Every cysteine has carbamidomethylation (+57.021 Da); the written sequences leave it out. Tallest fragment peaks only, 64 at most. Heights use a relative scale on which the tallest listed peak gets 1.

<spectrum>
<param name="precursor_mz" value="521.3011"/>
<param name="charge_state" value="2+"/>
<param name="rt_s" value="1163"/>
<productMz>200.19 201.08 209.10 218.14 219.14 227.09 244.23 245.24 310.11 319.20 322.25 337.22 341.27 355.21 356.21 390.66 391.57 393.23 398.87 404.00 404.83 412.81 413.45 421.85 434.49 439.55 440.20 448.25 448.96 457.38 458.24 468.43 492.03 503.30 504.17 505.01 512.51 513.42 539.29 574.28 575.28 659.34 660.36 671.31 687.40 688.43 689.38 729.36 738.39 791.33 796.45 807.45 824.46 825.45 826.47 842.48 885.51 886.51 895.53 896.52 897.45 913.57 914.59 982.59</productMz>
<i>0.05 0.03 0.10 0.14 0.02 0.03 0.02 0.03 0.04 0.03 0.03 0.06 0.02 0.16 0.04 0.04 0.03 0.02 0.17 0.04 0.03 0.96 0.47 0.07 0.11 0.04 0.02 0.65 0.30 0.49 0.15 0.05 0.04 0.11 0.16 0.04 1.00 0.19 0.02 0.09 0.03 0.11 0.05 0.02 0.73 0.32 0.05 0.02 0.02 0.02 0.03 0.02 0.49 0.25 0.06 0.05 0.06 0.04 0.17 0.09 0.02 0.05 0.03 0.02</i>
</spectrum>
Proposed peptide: RFAQAIHAK
ID confidence: secure
Mods: none | Calculated mass: 1040.5879 Da | Intensity explained: 63% | From protein: Isocitrate lyase (aceA, P0A9G6) | Position in protein: 300-308 | Observed mass: 1040.588 Da | Stretches of unproven order: A3-Q4
Fragment matches: 200.19 = y(2)-H2O, 218.14 = y(2), 337.22 = y(3)-H2O, 355.21 = y(3), 356.21 = y(3) iso1, 412.81 = b(7)^2, 448.25 = b(8)^2, 468.43 = y(4), 503.30 = b(4), 512.51 = precursor-H2O^2, 539.29 = y(5), 574.28 = b(5), 575.28 = b(5) iso1, 687.40 = b(6), 688.43 = b(6) iso1, 738.39 = y(7), 796.45 = a(7), 807.45 = b(7)-NH3, 824.46 = b(7), 825.45 = b(7) iso1, 885.51 = y(8), 895.53 = b(8), 896.52 = b(8) iso1

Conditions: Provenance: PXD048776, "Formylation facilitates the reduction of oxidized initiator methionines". The sample originates from Escherichia coli. Digestion was done with trypsin. Method used for fragmentation: CID. Expect fragment mass errors of up to 0.5 m/z.